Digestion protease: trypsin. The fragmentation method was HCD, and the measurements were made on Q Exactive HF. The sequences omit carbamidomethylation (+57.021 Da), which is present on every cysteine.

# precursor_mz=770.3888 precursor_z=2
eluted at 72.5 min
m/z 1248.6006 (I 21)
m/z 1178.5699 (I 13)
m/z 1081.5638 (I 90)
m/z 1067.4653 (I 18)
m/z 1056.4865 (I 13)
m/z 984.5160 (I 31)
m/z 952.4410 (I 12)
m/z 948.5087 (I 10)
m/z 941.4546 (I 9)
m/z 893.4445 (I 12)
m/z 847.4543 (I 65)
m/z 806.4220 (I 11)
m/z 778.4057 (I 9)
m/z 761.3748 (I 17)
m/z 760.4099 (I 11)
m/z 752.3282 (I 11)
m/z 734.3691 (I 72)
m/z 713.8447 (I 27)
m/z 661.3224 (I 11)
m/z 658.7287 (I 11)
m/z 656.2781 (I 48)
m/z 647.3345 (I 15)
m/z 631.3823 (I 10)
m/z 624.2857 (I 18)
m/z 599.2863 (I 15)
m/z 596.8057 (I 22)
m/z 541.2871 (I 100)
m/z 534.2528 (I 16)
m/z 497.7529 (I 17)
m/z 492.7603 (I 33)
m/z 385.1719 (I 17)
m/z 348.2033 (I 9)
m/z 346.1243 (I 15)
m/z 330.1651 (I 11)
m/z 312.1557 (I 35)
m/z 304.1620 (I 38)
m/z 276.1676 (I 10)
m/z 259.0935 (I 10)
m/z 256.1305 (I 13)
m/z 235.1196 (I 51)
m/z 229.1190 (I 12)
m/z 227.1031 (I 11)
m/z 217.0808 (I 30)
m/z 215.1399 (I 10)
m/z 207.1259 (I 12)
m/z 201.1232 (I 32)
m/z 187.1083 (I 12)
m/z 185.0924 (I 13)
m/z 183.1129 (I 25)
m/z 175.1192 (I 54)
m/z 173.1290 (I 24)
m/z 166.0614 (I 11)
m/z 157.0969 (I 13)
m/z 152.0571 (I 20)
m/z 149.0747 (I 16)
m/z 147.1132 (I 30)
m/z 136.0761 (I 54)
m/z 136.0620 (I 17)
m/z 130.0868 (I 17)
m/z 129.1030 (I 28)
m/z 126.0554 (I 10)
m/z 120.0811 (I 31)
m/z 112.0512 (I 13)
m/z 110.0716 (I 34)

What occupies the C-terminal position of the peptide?
Arginine, i.e. R.

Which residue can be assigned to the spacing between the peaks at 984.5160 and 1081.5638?
Here the gap is 97.0478, a match for proline (P) with its residue mass of 97.0528.

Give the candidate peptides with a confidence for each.
ISEEPHLSLTEER (confident)

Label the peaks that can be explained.
110.0716 = immonium H | 173.1290 = a2 | 175.1192 = y1 | 183.1129 = b2-H2O | 201.1232 = b2 | 207.1259 = internal PH-CO | 215.1399 = internal LT | 217.0808 = internal SE | 227.1031 = internal EP | 235.1196 = internal PH | 259.0935 = internal EE | 304.1620 = y2 | 312.1557 = b3-H2O | 330.1651 = b3 | 346.1243 = internal SEE | 348.2033 = internal PHL | 492.7603 = y8^2 | 534.2528 = y4 | 541.2871 = y9^2 | 596.8057 = y10-H2O^2 | 647.3345 = y5 | 661.3224 = y11-H2O^2 | 713.8447 = y12^2 | 734.3691 = y6 | 761.3748 = p-H2O^2 | 847.4543 = y7 | 893.4445 = b8 | 984.5160 = y8 | 1081.5638 = y9

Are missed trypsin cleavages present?
No missed cleavages.

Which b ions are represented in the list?
b2, b3 and b8.

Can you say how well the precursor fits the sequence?
Error in ppm: +3.5 (calculated m/z 770.3861).

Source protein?
Nuclear anchorage protein 1 (anc-1, Q9N4M4, Caenorhabditis elegans), residues 2883 to 2895.